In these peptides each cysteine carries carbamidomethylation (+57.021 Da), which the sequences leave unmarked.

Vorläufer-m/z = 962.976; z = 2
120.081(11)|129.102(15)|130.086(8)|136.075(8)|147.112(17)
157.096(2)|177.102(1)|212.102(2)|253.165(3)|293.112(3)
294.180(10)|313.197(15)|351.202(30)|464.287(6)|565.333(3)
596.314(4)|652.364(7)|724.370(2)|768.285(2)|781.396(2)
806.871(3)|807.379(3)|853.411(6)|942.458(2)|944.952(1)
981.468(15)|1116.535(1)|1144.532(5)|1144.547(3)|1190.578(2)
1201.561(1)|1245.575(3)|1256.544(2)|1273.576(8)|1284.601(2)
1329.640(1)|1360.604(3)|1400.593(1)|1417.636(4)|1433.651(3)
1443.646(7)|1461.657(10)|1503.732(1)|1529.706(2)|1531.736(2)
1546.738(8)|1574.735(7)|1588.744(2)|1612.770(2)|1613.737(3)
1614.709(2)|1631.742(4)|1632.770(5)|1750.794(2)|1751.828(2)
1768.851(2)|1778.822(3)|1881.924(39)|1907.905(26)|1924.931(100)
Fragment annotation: 147.112 = y1, 294.180 = y2, 351.202 = y3, 464.287 = y4, 565.333 = y5, 652.364 = y6, 781.396 = y7, 1201.561 = y10, 1329.640 = y11, 806.871 = y14²⁺, 1768.851 = y15, 157.096 = b1, 313.197 = b2, 596.314 = b5, 724.370 = b6, 853.411 = b7, 981.468 = b8, 1144.532 = b9, 1273.576 = b10, 1360.604 = b11, 1461.657 = b12, 1574.735 = b13, 1631.742 = b14, 1778.822 = b15, 130.086 = y1-NH3, 1751.828 = y15-NH3, 1256.544 = b10-NH3, 1443.646 = b12-H2O, 1613.737 = b14-H2O, 807.379 = b14-H2O²⁺, 129.102 = a1, 1116.535 = a9, 1245.575 = a10, 1433.651 = a12, 1546.738 = a13, 1924.931 = p, 293.112 = internal-YE, 120.081 = Imm-F, 136.075 = Imm-Y
Peptide matches: {"[Carbamyl]-IRPGEQEQYESTIGFK": 0.75}
Precursor neutral mass: 1923.937 Da

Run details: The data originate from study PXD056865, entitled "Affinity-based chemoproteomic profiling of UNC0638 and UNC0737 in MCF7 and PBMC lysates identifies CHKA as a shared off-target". The sample was sourced from Homo sapiens. Protease used: trypsin. Tandem mass spectra were obtained on Q Exactive. The peak lists were processed by MaxQuant, which moves fragments of known charge to their 1+ m/z.